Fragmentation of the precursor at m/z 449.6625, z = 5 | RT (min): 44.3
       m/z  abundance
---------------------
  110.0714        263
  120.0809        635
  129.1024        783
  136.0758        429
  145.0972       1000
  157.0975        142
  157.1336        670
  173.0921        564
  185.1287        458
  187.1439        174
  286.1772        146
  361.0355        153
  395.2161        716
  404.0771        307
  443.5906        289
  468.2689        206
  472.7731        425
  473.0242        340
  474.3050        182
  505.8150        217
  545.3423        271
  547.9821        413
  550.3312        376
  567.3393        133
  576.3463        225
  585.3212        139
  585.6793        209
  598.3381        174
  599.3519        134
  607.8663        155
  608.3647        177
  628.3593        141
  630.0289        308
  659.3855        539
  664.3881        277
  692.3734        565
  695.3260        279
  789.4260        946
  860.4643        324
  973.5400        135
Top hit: TALAPSTM[Oxidation]KIKIIAPPERKY 0.90
Molecular formula: C102H174N26O28S | Calculated mass: 2243.2712 Da | Mass error: +2.2 ppm | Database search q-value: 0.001 | Neutral mass: 2243.276 Da | Order not fixed by the main ion series: T1-A2, P5-I10, K11-I12, P16-Y20
Fragment ions:
mz,ion
692.37,y5
789.43,y6
395.22,y6(2+)
860.46,y7
973.54,y8
607.87,y10(2+)
630.03,y16(3+)
173.09,b2
286.18,b3
599.35,y10-NH3(2+)
145.10,a2
136.08,immonium Y
608.36,y10(2+) M+1

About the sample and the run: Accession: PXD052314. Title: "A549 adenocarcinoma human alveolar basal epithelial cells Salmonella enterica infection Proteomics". The study covers Escherichia coli and Homo sapiens. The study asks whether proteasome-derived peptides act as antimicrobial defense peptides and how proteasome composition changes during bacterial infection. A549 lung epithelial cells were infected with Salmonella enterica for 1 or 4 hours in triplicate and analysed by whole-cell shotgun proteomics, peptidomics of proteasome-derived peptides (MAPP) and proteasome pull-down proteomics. Conditions of this sample: strain: A549; material: cells. Enzyme: none (no digestion step). Fragmentation by HCD; spectra measured on Orbitrap Exploris 480.